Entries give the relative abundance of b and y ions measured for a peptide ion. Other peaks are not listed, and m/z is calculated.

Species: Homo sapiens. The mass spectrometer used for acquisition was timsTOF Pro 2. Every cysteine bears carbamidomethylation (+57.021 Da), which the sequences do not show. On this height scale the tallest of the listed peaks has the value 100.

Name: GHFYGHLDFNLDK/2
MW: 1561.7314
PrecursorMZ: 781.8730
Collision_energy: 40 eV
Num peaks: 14
342.1561 100 b3
489.2667 22 y4
505.2194 33 b4
562.2408 50 b5
699.2997 72 b6
751.3621 67 y6
812.3839 58 b7
864.4462 55 y7
927.4108 28 b8
1001.5051 25 y8
1058.5265 43 y9
1221.5898 35 y10
1301.6062 33 b11
1368.6583 14 y11

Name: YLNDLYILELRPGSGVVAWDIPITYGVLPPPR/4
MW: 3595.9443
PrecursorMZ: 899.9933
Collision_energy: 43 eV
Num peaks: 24
391.1976 54 b3
466.2773 93 y4
506.2245 65 b4
579.3613 54 y5
605.3531 75 y11++
619.3086 92 b5
678.4297 78 y6
719.4086 85 y13++
735.4512 53 y7
782.3719 47 b6
895.4560 39 b7
897.5011 56 y16++
898.5145 100 y8
902.4856 69 b16++
952.0198 51 b17++
975.5460 41 y18++
1008.5400 54 b8
1047.5728 66 y20++
1112.6462 45 y10
1137.5826 32 b9
1138.0916 9 b20++
1209.6990 74 y11
1406.7678 34 b11
1437.8101 17 y13

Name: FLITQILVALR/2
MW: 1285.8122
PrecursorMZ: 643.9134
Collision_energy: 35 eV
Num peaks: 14
261.1598 16 b2
359.2401 62 y3
374.2438 26 b3
458.3085 27 y4
475.2915 26 b4
571.3926 22 y5
603.3501 21 b5
684.4767 36 y6
716.4341 15 b6
812.5353 45 y7
913.5829 100 y8
928.5866 12 b8
1026.6670 38 y9
1139.7511 17 y10